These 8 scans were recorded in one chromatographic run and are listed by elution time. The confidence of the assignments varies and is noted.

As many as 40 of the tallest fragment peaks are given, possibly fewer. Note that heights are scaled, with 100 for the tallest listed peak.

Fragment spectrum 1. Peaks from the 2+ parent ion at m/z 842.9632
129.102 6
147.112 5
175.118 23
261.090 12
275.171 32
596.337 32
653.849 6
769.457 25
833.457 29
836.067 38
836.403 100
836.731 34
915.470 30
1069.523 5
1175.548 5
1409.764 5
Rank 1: EMVSQALRPGIGAVGAK with an M+1 precursor - 0.90
Ion assignments:
mz,ion
147.112,y1
275.171,y3
769.457,y9
261.090,b2
915.470,b8
1409.764,b14
129.102,y1-18
833.457,precursor-18^2+

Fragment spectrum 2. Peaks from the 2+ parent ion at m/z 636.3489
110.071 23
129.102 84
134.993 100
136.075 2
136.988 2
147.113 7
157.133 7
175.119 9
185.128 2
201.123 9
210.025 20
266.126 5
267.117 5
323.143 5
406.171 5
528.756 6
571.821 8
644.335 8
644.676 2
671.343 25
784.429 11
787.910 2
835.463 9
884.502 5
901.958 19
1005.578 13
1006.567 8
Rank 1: GAHGITAFIVER with an M+1 precursor - 0.90
Ion assignments:
mz,ion
175.119,y1
835.463,y7
1005.578,y9
571.821,y10^2+
266.126,b3
323.143,b4
110.071,Imm-H

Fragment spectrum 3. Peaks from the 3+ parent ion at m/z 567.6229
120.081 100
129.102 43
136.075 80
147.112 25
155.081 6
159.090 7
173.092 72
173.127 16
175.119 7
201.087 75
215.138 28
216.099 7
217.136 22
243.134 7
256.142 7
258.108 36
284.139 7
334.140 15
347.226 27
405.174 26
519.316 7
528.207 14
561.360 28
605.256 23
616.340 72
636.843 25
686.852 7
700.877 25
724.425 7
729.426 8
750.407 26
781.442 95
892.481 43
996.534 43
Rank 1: AEFGEAVSQGYTITVK with an M+1 precursor - 0.95
Ion assignments:
mz,ion
147.112,y1
347.226,y3
561.360,y5
724.425,y6
781.442,y7
996.534,y9
201.087,b2
405.174,b4
605.256,b6
129.102,y1-18
892.481,y8-17
173.092,a2
215.138,internal-TI
216.099,internal-SQ
258.108,internal-GEA
334.140,internal-EFG
120.081,Imm-F
136.075,Imm-Y

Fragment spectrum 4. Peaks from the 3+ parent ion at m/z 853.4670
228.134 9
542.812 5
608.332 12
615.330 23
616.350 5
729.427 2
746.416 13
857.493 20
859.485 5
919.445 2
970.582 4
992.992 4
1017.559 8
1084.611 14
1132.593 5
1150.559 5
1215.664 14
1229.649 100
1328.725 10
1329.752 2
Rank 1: KGMTVVLQINMLPDGTITNVSVAR with an M+1 precursor - 0.90
Ion assignments:
mz,ion
746.416,y7
859.485,y8
1017.559,y10
1132.593,y11
1229.649,y12
615.330,y12^2+
616.350,b6
729.427,b7
857.493,b8
970.582,b9
1084.611,b10
542.812,b10^2+
1215.664,b11
608.332,b11^2+
1328.725,b12
228.134,internal-IN

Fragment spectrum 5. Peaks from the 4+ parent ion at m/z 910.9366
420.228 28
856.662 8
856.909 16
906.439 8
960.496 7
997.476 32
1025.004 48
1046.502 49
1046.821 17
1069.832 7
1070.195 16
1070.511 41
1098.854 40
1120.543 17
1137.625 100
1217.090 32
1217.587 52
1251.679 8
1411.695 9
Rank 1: TDKSAFSFQGHPEASPGPTDVAPLFDRFTDAMAK with an M+2 precursor - 0.60 or something unlisted - 0.40
Ion assignments:
mz,ion
420.228,y4
1411.695,y12
1025.004,y19^2+
1217.090,y23^2+
1069.832,y30^3+
1098.854,y31^3+
1217.587,y23^2+ M+1

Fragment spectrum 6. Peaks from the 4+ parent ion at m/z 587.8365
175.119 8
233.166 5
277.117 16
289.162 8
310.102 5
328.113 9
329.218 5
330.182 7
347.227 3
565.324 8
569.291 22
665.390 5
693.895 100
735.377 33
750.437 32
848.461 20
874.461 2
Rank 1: AIHVAENILGSLVRPFVLENR with an M+1 precursor - 0.90
Ion assignments:
mz,ion
175.119,y1
289.162,y2
565.324,y9^2+
665.390,y11^2+
693.895,y12^2+
750.437,y13^2+
735.377,b7
848.461,b8

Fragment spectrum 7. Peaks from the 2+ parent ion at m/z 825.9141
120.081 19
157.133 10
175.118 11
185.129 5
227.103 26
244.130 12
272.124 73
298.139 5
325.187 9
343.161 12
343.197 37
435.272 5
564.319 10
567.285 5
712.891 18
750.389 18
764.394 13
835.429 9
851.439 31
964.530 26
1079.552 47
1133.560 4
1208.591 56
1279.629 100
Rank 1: VN(deam)GVAEDLTWELFR with an M+1 precursor - 0.90
Ion assignments:
mz,ion
175.118,y1
435.272,y3
564.319,y4
750.389,y5
851.439,y6
964.530,y7
1079.552,y8
1208.591,y9
1279.629,y10
272.124,b3
244.130,a3
343.161,internal-N(deam)GVA
120.081,Imm-F

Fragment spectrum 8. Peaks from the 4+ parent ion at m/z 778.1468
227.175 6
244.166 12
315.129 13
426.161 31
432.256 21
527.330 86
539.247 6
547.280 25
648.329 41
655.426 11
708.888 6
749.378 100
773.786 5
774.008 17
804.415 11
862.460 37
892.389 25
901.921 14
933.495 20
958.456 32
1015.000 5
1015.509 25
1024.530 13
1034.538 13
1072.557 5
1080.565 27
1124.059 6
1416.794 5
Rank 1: GNKDYWQPEDVKIDNLIFAITTDASVR with an M+1 precursor - 0.90
Ion assignments:
mz,ion
432.256,y4
547.280,y5
648.329,y6
749.378,y7
862.460,y8
933.495,y9
1080.565,y10
892.389,b7
901.921,b15^2+
958.456,b16^2+
1015.000,b17^2+
1124.059,b19^2+
227.175,internal-LI
1015.509,b17^2+ M+1

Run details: The sample originates from Pseudomonas putida KT2440. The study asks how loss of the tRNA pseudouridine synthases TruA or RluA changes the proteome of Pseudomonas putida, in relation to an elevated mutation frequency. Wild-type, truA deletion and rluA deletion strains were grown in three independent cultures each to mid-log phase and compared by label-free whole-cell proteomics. Digestion enzyme: trypsin. Which instrument? LTQ Orbitrap XL.